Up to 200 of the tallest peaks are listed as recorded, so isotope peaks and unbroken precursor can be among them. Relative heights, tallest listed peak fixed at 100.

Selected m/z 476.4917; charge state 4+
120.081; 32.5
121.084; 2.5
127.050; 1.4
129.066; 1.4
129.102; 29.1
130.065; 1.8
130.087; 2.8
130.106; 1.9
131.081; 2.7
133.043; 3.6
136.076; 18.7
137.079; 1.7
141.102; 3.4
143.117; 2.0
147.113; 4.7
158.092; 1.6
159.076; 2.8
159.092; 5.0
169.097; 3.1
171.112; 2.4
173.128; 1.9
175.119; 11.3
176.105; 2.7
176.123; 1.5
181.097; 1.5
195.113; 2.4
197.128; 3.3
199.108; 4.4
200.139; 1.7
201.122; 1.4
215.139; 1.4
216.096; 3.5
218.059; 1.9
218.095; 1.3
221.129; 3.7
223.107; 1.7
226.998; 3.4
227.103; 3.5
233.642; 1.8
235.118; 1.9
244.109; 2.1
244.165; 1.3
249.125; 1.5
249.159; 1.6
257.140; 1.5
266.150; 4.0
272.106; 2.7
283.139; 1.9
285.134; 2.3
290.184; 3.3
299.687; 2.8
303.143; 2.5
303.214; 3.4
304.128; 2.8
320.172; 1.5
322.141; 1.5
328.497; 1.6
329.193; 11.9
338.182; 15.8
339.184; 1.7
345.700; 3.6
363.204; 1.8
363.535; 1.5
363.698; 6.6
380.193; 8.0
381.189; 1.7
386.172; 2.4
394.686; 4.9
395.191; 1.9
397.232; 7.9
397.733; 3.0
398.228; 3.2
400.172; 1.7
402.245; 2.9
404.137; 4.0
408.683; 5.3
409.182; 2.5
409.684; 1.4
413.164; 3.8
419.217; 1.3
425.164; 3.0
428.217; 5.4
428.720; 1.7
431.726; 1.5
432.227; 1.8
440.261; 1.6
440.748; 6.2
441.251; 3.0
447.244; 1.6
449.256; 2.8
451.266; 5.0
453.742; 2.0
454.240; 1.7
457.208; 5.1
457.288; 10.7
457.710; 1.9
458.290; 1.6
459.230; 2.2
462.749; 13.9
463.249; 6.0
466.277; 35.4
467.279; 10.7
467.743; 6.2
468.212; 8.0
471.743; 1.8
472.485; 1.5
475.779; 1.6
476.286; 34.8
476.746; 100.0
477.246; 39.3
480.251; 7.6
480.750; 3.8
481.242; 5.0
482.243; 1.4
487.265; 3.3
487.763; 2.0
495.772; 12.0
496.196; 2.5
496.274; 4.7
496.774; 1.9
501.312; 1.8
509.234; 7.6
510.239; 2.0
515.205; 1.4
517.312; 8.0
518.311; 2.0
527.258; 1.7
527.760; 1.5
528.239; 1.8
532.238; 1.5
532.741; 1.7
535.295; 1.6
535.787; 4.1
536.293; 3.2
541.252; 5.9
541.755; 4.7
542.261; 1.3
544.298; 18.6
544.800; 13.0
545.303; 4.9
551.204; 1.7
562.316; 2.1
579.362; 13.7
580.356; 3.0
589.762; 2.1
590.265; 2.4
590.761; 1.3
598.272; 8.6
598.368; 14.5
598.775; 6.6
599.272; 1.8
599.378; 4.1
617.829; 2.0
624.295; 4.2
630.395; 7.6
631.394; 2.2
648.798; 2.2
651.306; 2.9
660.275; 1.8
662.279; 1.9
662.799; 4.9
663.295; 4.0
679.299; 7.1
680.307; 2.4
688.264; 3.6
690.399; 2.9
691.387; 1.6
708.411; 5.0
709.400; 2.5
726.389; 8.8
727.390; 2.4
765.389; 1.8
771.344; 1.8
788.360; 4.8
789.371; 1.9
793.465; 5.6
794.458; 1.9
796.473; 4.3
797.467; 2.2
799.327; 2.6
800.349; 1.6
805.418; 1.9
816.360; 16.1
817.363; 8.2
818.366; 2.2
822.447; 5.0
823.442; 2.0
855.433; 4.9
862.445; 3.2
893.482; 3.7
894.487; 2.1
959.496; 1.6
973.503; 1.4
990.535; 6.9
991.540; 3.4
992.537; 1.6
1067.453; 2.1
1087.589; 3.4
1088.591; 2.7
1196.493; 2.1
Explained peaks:
m/z 147.113: y1
m/z 303.214: y2
m/z 466.277: y3
m/z 233.642: y3++
m/z 579.362: y4
m/z 290.184: y4++
m/z 822.447: y6
m/z 893.482: y7
m/z 447.244: y7++
m/z 990.535: y8
m/z 495.772: y8++
m/z 1087.589: y9
m/z 544.298: y9++
m/z 363.204: y9+++
m/z 532.238: b4
m/z 679.299: b5
m/z 816.360: b6
m/z 408.683: b6++
m/z 457.208: b7++
m/z 541.252: b9++
m/z 598.272: b10++
m/z 662.799: b11++
m/z 129.102: y1-H2O
m/z 130.087: y1-NH3
m/z 690.399: y5-H2O
m/z 345.700: y5-H2O++
m/z 805.418: y6-NH3
m/z 973.503: y8-NH3
m/z 535.295: y9-H2O++
m/z 535.787: y9-NH3++
m/z 272.106: b2-NH3
m/z 515.205: b4-NH3
m/z 662.279: b5-NH3
m/z 799.327: b6-NH3
m/z 400.172: b6-NH3++
m/z 532.741: b9-NH3++
m/z 589.762: b10-NH3++
m/z 651.306: a5
m/z 788.360: a6
m/z 141.102: internal-PA-CO
m/z 169.097: internal-PA
m/z 195.113: internal-PP
m/z 218.059: internal-C(+57.02)G
m/z 235.118: internal-HP
m/z 244.109: internal-GW
m/z 257.140: internal-FH-CO
m/z 266.150: internal-PPA
m/z 283.139: internal-PAN
m/z 285.134: internal-FH
m/z 320.172: internal-YR
m/z 380.193: internal-PPAN
m/z 404.137: internal-C(+57.02)GW
m/z 428.217: internal-ANEI
m/z 509.234: internal-PPANE
m/z 528.239: internal-GWFH
m/z 551.204: internal-C(+57.02)GWF
m/z 120.081: imm. F
m/z 133.043: imm. C(cam)
m/z 136.076: imm. Y
m/z 159.092: imm. W
m/z 121.084: imm. F isotope
m/z 130.106: y1-H2O isotope
m/z 137.079: imm. Y isotope
m/z 363.535: y9+++ isotope
m/z 409.182: b6++ isotope
m/z 409.684: b6++ 2nd isotope
m/z 457.710: b7++ isotope
m/z 467.279: y3 isotope
m/z 496.274: y8++ isotope
m/z 496.774: y8++ 2nd isotope
m/z 510.239: internal-PPANE isotope
m/z 536.293: y9-NH3++ isotope
m/z 541.755: b9++ isotope
m/z 542.261: b9++ 2nd isotope
m/z 544.800: y9++ isotope
m/z 545.303: y9++ 2nd isotope
m/z 590.265: b10-NH3++ isotope
m/z 590.761: b10-NH3++ 2nd isotope
m/z 598.775: b10++ isotope
m/z 599.272: b10++ 2nd isotope
m/z 663.295: b11++ isotope
m/z 680.307: b5 isotope
m/z 789.371: a6 isotope
m/z 817.363: b6 isotope
m/z 818.366: b6 2nd isotope
m/z 894.487: y7 isotope
m/z 991.540: y8 isotope
m/z 992.537: y8 2nd isotope
m/z 1088.591: y9 isotope
Sequence: KC(+57.02)GWFHPPANEIYRK
Match confidence: confident
Formula: C88H127N25O21S | Monoisotopic mass: 1901.9359 Da | Precursor error: +0.9 ppm | Share of listed intensity explained: 45% | Bonds covered: 11 of 14 | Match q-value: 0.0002 | From protein: Histone acetyltransferase KAT6A (KAT6A, Q92794) | Position in protein: 559-573 | Organism: Homo sapiens | Order taken from the database: K1-W4

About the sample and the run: Organism: Homo sapiens. Proteins were subjected to digestion with trypsin. The measurements used Orbitrap Exploris 480 as the mass spectrometer and HCD for fragmentation.